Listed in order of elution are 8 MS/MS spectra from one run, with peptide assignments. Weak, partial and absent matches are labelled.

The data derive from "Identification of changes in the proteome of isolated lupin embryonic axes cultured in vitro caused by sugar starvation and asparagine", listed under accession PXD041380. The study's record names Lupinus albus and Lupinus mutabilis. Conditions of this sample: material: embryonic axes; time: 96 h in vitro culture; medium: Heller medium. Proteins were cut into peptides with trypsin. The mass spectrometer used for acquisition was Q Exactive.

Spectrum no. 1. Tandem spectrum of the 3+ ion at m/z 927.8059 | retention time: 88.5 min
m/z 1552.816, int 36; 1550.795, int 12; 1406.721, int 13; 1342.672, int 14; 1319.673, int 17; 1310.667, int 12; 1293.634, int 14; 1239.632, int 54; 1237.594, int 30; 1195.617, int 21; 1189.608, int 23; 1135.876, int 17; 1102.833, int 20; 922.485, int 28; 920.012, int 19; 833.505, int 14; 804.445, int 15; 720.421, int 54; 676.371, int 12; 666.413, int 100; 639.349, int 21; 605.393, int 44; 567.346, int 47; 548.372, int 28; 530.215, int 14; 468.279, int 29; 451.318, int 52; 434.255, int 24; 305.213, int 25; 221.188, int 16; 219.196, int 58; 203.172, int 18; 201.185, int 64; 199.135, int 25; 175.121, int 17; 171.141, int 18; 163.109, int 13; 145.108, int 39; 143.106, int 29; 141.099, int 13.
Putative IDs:
- [+304.2054]-YVVPTTDDFSNTDSTIN[+0.9840]GPK[+304.2054] picked at isotope +1	0.70
- [+304.2054]-YVVPTTDDFSN[+0.9840]TDSTIN[+0.9840]GPK[+304.2054]	0.15
The 1 Da shift has two readings: isotope or deamidation.
Protein: Putative glycosyl transferase, family 8, nucleotide-diphospho-sugar transferase (Lalb_Chr13g0295701, A0A6A4PIH1); Location: 1086-1105
Labelled peaks (first sequence):
m/z 1552.816, int 36 ?; 1550.795, int 12 ?; 1406.721, int 13 ?; 1342.672, int 14 ?; 1319.673, int 17 ?; 1310.667, int 12 ?; 1293.634, int 14 ?; 1239.632, int 54 ?; 1237.594, int 30 ?; 1195.617, int 21 b8; 1189.608, int 23 ?; 1135.876, int 17 ?; 1102.833, int 20 ?; 922.485, int 28 ?; 920.012, int 19 ?; 833.505, int 14 y5; 804.445, int 15 ?; 720.421, int 54 y4; 676.371, int 12 ?; 666.413, int 100 b3; 639.349, int 21 ?; 605.393, int 44 y3; 567.346, int 47 b2; 548.372, int 28 y2; 530.215, int 14 ?; 468.279, int 29 b1; 451.318, int 52 y1; 434.255, int 24 ?; 305.213, int 25 whole tag; 221.188, int 16 ?; 219.196, int 58 ?; 203.172, int 18 ?; 201.185, int 64 ?; 199.135, int 25 ?; 175.121, int 17 ?; 171.141, int 18 ?; 163.109, int 13 ?; 145.108, int 39 ?; 143.106, int 29 ?; 141.099, int 13 ?.

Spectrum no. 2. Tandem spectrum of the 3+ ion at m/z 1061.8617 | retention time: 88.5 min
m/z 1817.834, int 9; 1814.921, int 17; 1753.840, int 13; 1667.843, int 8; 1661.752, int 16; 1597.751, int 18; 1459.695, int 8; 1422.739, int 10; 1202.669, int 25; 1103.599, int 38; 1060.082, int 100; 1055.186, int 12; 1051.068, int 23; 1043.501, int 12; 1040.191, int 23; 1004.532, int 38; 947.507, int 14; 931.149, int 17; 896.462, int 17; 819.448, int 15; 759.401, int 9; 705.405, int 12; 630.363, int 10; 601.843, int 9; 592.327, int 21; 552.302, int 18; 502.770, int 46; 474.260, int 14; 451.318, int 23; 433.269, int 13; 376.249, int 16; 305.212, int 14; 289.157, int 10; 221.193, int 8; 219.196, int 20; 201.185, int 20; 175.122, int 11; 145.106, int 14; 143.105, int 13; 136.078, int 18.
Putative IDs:
- [+304.2054]-ATDLNQGVVYGVTTDETAM[+15.9949]HEELVNR picked at isotope +1	0.99
Mods: an iTRAQ 8-plex tag on the N-terminus and oxidation on M19; Bonds covered: 17 of 25
Labelled peaks:
m/z 1817.834, int 9 y16; 1814.921, int 17 ?; 1753.840, int 13 y16-CH4SO; 1667.843, int 8 ?; 1661.752, int 16 y14; 1597.751, int 18 y14-CH4SO; 1459.695, int 8 ?; 1422.739, int 10 b11; 1202.669, int 25 b9; 1103.599, int 38 b8; 1060.082, int 100 ?; 1055.186, int 12 ?; 1051.068, int 23 ?; 1043.501, int 12 y8; 1040.191, int 23 prec-CH4SO^3; 1004.532, int 38 b7; 947.507, int 14 b6; 931.149, int 17 ?; 896.462, int 17 y7; 819.448, int 15 b5; 759.401, int 9 y6; 705.405, int 12 b4; 630.363, int 10 y5; 601.843, int 9 ?; 592.327, int 21 b3; 552.302, int 18 ?; 502.770, int 46 ?; 474.260, int 14 ?; 451.318, int 23 ?; 433.269, int 13 ?; 376.249, int 16 b1; 305.212, int 14 whole tag; 289.157, int 10 y2; 221.193, int 8 ?; 219.196, int 20 ?; 201.185, int 20 ?; 175.122, int 11 y1; 145.106, int 14 ?; 143.105, int 13 ?; 136.078, int 18 imm(Y).

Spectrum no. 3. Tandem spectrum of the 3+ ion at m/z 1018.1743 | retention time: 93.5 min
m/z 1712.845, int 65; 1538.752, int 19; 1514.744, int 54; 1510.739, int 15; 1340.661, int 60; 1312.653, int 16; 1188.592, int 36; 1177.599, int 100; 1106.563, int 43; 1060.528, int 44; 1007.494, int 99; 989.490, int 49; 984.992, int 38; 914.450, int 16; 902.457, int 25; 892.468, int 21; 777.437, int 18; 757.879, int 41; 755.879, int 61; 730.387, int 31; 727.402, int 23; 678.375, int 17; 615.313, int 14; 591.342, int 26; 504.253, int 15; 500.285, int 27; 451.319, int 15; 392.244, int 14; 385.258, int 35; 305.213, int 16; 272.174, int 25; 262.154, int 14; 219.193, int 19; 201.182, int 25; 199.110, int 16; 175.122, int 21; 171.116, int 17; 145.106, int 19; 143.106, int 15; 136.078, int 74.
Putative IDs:
- [+304.2054]-SAQSVDDVTYVAPPQ[+0.9840]QASSSLDDLPR picked at isotope +1	0.80
- [+304.2054]-SAQSVDDVTYVAPPQQ[+0.9840]ASSSLDDLPR picked at isotope +1	0.05
Protein: Putative transcription factor WD40-like family (Lalb_Chr18g0059091, A0A6A4P841); Location: 312-337
Labelled peaks (first sequence):
m/z 1712.845, int 65 ?; 1538.752, int 19 ?; 1514.744, int 54 ?; 1510.739, int 15 ?; 1340.661, int 60 ?; 1312.653, int 16 ?; 1188.592, int 36 y11; 1177.599, int 100 ?; 1106.563, int 43 b8; 1060.528, int 44 y10; 1007.494, int 99 b7; 989.490, int 49 y9; 984.992, int 38 ?; 914.450, int 16 y17-NH3^2; 902.457, int 25 y8; 892.468, int 21 b6; 777.437, int 18 b5; 757.879, int 41 ?; 755.879, int 61 ?; 730.387, int 31 ?; 727.402, int 23 ?; 678.375, int 17 b4; 615.313, int 14 y5; 591.342, int 26 b3; 504.253, int 15 ?; 500.285, int 27 y4; 451.319, int 15 ?; 392.244, int 14 b1; 385.258, int 35 y3; 305.213, int 16 whole tag; 272.174, int 25 y2; 262.154, int 14 ?; 219.193, int 19 ?; 201.182, int 25 ?; 199.110, int 16 ?; 175.122, int 21 y1; 171.116, int 17 ?; 145.106, int 19 ?; 143.106, int 15 ?; 136.078, int 74 imm(Y).

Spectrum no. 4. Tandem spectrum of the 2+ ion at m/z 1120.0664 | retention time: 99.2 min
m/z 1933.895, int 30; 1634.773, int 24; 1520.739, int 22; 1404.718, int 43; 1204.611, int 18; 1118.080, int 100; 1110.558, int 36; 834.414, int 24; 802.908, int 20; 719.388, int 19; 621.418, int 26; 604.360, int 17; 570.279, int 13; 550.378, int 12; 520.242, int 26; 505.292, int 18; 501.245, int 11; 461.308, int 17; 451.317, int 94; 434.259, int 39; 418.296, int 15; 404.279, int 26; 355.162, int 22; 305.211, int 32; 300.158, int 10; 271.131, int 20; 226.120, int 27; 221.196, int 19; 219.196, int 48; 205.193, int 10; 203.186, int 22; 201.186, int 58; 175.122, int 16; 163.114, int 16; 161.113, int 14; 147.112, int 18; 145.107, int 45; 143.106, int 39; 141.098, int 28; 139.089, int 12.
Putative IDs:
- [+304.2054]-EAVDDTAGAAEFVAANNLR picked at isotope +1	0.85
Mods: an iTRAQ 8-plex tag on the N-terminus; Bonds covered: 6 of 18; Protein: Arogenate dehydratase (Lalb_Chr03g0027911, A0A6A5PFU9); Location: 248-266
Labelled peaks:
m/z 1933.895, int 30 b17-NH3; 1634.773, int 24 y16; 1520.739, int 22 ?; 1404.718, int 43 y14; 1204.611, int 18 ?; 1118.080, int 100 ?; 1110.558, int 36 prec-H2O^2; 834.414, int 24 b5; 802.908, int 20 ?; 719.388, int 19 b4; 621.418, int 26 ?; 604.360, int 17 b3; 570.279, int 13 ?; 550.378, int 12 ?; 520.242, int 26 ?; 505.292, int 18 b2; 501.245, int 11 ?; 461.308, int 17 ?; 451.317, int 94 ?; 434.259, int 39 b1; 418.296, int 15 ?; 404.279, int 26 ?; 355.162, int 22 ?; 305.211, int 32 whole tag; 300.158, int 10 ?; 271.131, int 20 ?; 226.120, int 27 ?; 221.196, int 19 ?; 219.196, int 48 ?; 205.193, int 10 ?; 203.186, int 22 ?; 201.186, int 58 ?; 175.122, int 16 y1; 163.114, int 16 ?; 161.113, int 14 ?; 147.112, int 18 ?; 145.107, int 45 ?; 143.106, int 39 ?; 141.098, int 28 ?; 139.089, int 12 ?.

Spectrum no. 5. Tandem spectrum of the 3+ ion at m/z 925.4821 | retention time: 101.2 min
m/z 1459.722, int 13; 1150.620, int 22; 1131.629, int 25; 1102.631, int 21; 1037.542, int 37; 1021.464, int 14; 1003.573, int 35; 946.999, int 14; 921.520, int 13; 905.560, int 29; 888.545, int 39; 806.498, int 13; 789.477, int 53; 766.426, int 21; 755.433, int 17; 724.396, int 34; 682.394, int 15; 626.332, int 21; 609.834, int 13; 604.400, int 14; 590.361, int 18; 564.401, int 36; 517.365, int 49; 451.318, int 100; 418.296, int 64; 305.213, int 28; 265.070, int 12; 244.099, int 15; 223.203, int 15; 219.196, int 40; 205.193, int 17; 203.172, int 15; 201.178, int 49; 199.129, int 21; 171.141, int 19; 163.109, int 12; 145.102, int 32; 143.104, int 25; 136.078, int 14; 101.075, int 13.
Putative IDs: no peptide assigned

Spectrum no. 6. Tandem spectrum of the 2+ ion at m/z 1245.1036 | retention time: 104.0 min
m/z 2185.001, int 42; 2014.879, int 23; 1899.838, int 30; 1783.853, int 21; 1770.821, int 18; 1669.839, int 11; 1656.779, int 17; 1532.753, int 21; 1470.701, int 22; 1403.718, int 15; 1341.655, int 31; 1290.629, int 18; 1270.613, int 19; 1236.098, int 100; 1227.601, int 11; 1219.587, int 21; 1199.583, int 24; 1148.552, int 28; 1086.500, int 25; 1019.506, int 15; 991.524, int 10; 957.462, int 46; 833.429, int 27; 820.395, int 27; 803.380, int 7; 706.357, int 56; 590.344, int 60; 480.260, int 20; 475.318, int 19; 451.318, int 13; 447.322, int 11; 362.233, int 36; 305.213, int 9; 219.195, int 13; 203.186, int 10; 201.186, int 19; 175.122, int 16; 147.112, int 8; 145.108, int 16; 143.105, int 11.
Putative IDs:
- [+304.2054]-GIDENWEAALEHNP[+15.9949]EAFAR	0.35
Labelled peaks:
m/z 2185.001, int 42 ?; 2014.879, int 23 y17; 1899.838, int 30 y16; 1783.853, int 21 b13; 1770.821, int 18 y15; 1669.839, int 11 ?; 1656.779, int 17 y14; 1532.753, int 21 b11; 1470.701, int 22 y13; 1403.718, int 15 b10; 1341.655, int 31 y12; 1290.629, int 18 b9; 1270.613, int 19 y11; 1236.098, int 100 prec-H2O^2; 1227.601, int 11 ?; 1219.587, int 21 b8; 1199.583, int 24 y10; 1148.552, int 28 b7; 1086.500, int 25 y9; 1019.506, int 15 b6; 991.524, int 10 ?; 957.462, int 46 y8; 833.429, int 27 b5; 820.395, int 27 y7; 803.380, int 7 y7-NH3; 706.357, int 56 y6; 590.344, int 60 b3; 480.260, int 20 ?; 475.318, int 19 b2; 451.318, int 13 ?; 447.322, int 11 a2; 362.233, int 36 b1; 305.213, int 9 whole tag; 219.195, int 13 ?; 203.186, int 10 ?; 201.186, int 19 ?; 175.122, int 16 y1; 147.112, int 8 ?; 145.108, int 16 ?; 143.105, int 11 ?.

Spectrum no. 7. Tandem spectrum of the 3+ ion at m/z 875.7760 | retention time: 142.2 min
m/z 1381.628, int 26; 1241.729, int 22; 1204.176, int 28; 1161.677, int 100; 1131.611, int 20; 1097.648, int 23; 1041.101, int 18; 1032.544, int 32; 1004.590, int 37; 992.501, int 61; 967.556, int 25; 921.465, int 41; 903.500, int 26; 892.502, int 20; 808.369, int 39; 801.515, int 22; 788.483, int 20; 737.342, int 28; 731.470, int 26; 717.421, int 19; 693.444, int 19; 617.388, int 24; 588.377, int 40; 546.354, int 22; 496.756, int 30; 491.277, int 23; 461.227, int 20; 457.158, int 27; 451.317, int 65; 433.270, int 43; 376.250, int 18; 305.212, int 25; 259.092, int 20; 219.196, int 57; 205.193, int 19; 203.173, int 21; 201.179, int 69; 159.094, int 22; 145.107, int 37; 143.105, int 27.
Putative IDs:
- [+304.2054]-ADMDALAMQ[+0.9840]ELVEWEHK[+304.2054]	0.90
Mods: an iTRAQ 8-plex tag on the N-terminus, deamidation on Q9 and an iTRAQ 8-plex tag on K17; Bonds covered: 12 of 16; Protein: Putative peptidase M20 (Lalb_Chr22g0351661, A0A6A5N777); Location: 105-121
Labelled peaks:
m/z 1381.628, int 26 b10; 1241.729, int 22 ?; 1204.176, int 28 ?; 1161.677, int 100 ?; 1131.611, int 20 y6; 1097.648, int 23 ?; 1041.101, int 18 ?; 1032.544, int 32 y5; 1004.590, int 37 ?; 992.501, int 61 b7; 967.556, int 25 ?; 921.465, int 41 b6; 903.500, int 26 y4; 892.502, int 20 ?; 808.369, int 39 ?; 801.515, int 22 ?; 788.483, int 20 ?; 737.342, int 28 b4; 731.470, int 26 ?; 717.421, int 19 y3; 693.444, int 19 ?; 617.388, int 24 ?; 588.377, int 40 y2; 546.354, int 22 ?; 496.756, int 30 ?; 491.277, int 23 b2; 461.227, int 20 ?; 457.158, int 27 ?; 451.317, int 65 y1; 433.270, int 43 ?; 376.250, int 18 b1; 305.212, int 25 whole tag; 259.092, int 20 ?; 219.196, int 57 ?; 205.193, int 19 ?; 203.173, int 21 ?; 201.179, int 69 ?; 159.094, int 22 imm(W); 145.107, int 37 ?; 143.105, int 27 ?.

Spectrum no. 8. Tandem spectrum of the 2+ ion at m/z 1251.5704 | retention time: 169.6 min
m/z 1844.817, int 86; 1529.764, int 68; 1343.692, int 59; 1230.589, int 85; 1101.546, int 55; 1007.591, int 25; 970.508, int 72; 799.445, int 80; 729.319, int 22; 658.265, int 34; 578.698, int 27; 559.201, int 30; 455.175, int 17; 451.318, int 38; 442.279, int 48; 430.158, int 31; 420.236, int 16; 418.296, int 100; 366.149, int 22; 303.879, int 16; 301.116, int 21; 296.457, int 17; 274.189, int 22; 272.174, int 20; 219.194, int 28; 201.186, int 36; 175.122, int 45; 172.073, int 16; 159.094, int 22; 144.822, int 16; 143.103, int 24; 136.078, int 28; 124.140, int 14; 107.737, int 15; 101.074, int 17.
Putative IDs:
- DGQEEVAEDWLEMGNPWEIVR	0.99
Mods: none; Bonds covered: 13 of 20; Protein: Alpha-1,4 glucan phosphorylase (LLUT_LOCUS18233, A0AAV1X6D5); Location: 228-248
Labelled peaks:
m/z 1844.817, int 86 ?; 1529.764, int 68 y12; 1343.692, int 59 y11; 1230.589, int 85 y10; 1101.546, int 55 y9; 1007.591, int 25 ?; 970.508, int 72 y8; 799.445, int 80 y6; 729.319, int 22 b7; 658.265, int 34 b6; 578.698, int 27 ?; 559.201, int 30 b5; 455.175, int 17 ?; 451.318, int 38 ?; 442.279, int 48 ?; 430.158, int 31 b4; 420.236, int 16 ?; 418.296, int 100 ?; 366.149, int 22 ?; 303.879, int 16 ?; 301.116, int 21 b3; 296.457, int 17 ?; 274.189, int 22 y2; 272.174, int 20 ?; 219.194, int 28 ?; 201.186, int 36 ?; 175.122, int 45 y1; 172.073, int 16 int GN; 159.094, int 22 imm(W); 144.822, int 16 ?; 143.103, int 24 ?; 136.078, int 28 ?; 124.140, int 14 ?; 107.737, int 15 ?; 101.074, int 17 ?.